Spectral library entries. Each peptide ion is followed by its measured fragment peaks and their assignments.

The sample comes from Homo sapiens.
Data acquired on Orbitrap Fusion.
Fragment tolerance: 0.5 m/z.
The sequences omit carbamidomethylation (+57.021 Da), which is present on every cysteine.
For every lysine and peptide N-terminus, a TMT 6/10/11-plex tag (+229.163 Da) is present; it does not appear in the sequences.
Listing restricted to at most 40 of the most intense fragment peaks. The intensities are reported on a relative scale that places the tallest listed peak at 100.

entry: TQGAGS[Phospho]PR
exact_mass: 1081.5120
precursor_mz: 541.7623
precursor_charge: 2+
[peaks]
[175.1, 8] = y1
[230.1, 3]
[248.2, 5]
[272.1, 49] = y2
[324.1, 3]
[331.2, 3] = b1
[391.7, 5]
[443.8, 4]
[445.9, 3]
[453.7, 3]
[459.2, 3] = b2
[461.9, 3]
[462.9, 8]
[470.6, 5]
[471.7, 3]
[474.8, 3]
[483.8, 30]
[501.7, 6]
[503.0, 10]
[505.4, 3]
[509.0, 100]
[525.2, 3]
[526.2, 5] = y6-H3PO4
[529.8, 5]
[532.8, 17] = precursor-H2O(2+)
[535.6, 7]
[559.4, 4]
[587.3, 8] = b4
[624.2, 4] = y6
[644.3, 4] = b5
[654.3, 4] = y7-H3PO4
[688.4, 5]
[713.2, 73] = b6-H3PO4
[755.3, 3]
[810.3, 12] = b7-H3PO4
[811.3, 3]
[827.3, 4]
[828.4, 5]
[829.4, 7]
[830.3, 7]
$$$$
How sure: almost certain, 99%